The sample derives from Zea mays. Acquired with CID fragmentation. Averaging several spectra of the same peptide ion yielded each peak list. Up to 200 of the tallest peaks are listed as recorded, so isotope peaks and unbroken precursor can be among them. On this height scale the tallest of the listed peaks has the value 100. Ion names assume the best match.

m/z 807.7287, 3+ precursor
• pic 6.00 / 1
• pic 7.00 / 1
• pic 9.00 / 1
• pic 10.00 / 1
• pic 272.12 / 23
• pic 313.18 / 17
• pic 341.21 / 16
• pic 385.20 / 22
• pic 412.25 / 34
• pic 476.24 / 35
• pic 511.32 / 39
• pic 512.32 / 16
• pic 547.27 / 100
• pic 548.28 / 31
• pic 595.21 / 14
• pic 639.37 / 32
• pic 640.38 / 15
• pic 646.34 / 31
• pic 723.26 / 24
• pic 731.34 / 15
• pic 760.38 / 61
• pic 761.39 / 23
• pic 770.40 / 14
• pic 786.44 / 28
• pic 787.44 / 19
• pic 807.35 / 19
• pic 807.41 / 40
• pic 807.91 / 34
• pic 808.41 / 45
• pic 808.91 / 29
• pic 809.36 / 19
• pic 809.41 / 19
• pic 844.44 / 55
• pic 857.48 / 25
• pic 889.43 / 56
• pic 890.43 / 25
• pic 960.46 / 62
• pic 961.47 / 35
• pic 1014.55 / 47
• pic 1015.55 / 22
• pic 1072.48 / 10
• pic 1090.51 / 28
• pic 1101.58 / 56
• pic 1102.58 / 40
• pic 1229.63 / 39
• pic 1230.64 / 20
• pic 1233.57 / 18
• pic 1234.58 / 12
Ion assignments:
y4: 476.24
y5: 547.27
y6: 646.34
y7: 760.38
y8: 889.43
y9: 960.46
b4: 341.21
b5: 412.25
b6: 511.32
b7: 639.37
b8: 786.44
b9: 857.48
b12: 1233.57
y10-NH3: 1072.48
y15-H2O++: 809.36
int. AVAA: 313.18
b6 iso1: 512.32
y5 iso1: 548.28
b7 iso1: 640.38
y7 iso1: 761.39
b8 iso1: 787.44
y8 iso1: 890.43
y9 iso1: 961.47
b12 iso1: 1234.58
Potential peptides:
* VAVAAVQFAC(cam)TDVEAENVATAER, 99%
Elemental formula: C102H165N29O37S
Explained intensity: 56%